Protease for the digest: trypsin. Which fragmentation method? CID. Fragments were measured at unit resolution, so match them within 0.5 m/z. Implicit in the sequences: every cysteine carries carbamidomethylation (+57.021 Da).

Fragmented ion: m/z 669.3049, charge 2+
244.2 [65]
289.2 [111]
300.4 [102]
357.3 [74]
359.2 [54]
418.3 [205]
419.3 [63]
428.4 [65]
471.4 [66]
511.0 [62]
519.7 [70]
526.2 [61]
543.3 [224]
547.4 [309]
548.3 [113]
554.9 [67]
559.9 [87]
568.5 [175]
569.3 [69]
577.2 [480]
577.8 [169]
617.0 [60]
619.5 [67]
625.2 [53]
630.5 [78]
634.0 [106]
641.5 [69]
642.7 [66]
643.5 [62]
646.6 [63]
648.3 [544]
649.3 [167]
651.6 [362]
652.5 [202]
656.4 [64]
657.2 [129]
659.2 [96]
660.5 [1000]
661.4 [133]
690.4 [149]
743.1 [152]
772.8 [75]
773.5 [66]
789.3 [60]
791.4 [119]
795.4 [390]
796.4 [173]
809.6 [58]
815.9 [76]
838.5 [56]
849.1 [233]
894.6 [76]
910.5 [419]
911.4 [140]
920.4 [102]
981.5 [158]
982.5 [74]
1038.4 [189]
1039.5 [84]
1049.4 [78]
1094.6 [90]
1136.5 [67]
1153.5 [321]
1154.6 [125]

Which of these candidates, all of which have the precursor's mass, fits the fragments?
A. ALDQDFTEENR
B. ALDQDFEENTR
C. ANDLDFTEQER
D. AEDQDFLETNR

A
b and y ions with a match: 18 for A, 12 for B, 4 for C and 6 for D.

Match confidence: 99%
What each peak is: 660.5 (precursor-H2O²⁺), 648.3 (y5), 577.2 (y9²⁺), 910.5 (y7), 795.4 (y6), 1153.5 (y9), 547.4 (y4), 543.3 (b5), 418.3 (y3), 1038.4 (y8), 568.5 (y9-H2O²⁺), 796.4 (y6 M+1), 649.3 (y5 M+1), 690.4 (b6), 911.4 (y7 M+1), 1154.6 (y9 M+1), 791.4 (b7), 548.3 (y4 M+1), 289.2 (y2), 634.0 (y10²⁺), 920.4 (b8), 300.4 (b3), 1039.5 (y8 M+1), 1049.4 (b9), 519.7 (y8²⁺), 1136.5 (y9-NH3), 773.5 (b7-H2O), 428.4 (b4), 419.3 (y3 M+1), 526.2 (b5-NH3)